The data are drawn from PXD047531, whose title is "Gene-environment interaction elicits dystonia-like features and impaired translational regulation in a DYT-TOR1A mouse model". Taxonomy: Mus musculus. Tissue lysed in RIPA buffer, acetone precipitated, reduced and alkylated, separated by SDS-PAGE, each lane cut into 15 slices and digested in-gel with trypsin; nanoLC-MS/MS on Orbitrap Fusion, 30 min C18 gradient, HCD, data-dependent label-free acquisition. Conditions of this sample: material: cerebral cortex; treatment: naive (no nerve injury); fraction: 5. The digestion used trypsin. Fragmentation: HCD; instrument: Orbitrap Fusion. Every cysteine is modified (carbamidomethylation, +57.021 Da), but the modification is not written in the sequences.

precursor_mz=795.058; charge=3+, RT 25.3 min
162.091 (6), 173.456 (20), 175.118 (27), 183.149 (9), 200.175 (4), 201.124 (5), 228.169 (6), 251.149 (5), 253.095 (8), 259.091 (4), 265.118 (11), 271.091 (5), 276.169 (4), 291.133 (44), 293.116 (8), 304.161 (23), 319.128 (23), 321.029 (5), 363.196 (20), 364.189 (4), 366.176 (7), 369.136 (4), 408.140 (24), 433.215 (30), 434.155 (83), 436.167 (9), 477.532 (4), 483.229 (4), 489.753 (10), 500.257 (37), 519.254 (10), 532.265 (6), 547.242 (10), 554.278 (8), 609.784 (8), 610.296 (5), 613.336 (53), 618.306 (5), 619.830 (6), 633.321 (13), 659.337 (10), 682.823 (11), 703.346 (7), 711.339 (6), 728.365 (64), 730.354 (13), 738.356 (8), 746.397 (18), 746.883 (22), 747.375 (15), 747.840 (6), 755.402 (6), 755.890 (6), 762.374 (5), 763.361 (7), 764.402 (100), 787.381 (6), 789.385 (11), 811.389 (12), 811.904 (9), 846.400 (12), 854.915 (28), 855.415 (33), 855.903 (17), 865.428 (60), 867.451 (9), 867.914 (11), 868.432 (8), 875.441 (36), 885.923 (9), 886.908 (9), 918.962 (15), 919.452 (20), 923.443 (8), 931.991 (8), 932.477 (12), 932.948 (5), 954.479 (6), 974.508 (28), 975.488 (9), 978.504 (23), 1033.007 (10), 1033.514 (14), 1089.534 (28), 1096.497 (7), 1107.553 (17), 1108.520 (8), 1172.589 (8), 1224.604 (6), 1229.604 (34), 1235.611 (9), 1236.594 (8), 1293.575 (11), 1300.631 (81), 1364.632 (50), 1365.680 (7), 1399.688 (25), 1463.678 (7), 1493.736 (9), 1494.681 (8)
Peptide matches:
#1 (+26.02)-YEDIKSKEEQELHDIHSTR 90%
Modified residues: an acetaldehyde adduct on the N-terminus
Bonds covered: 16 of 18
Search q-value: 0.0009
Source protein: Neuronal membrane glycoprotein M6-a (Gpm6a, P35802)
Location: 251-269
Stretches of unproven order: Y1-E2, K7-E8
Annotated peaks:
434.155: b3
728.365: y6
865.428: y7
613.336: y5
1364.632: y11
291.133: a2
500.257: y4
855.415: y14(2+) iso1
433.215: y7(2+)
1089.534: y9-H2O
854.915: y14(2+)
175.118: y1
978.504: y8
319.128: b2
363.196: y3
1107.553: y9
918.962: y15(2+)
1033.514: y17(2+) iso1
811.389: y13(2+)
846.400: y14-NH3(2+)
789.385: p-NH3(3+)
682.823: y11(2+)
547.242: b4
1033.007: y17(2+)
489.753: y8(2+)
975.488: y16(2+)
1235.611: y10
885.923: b14(2+)
738.356: y12-H2O(2+)
554.278: y9(2+)
366.176: internal LHD
1096.497: b18-NH3(2+)
162.091: a1
711.339: y6-NH3
762.374: b6
618.306: y10(2+)
251.149: internal LH
483.229: y4-NH3
259.091: internal EE
276.169: y2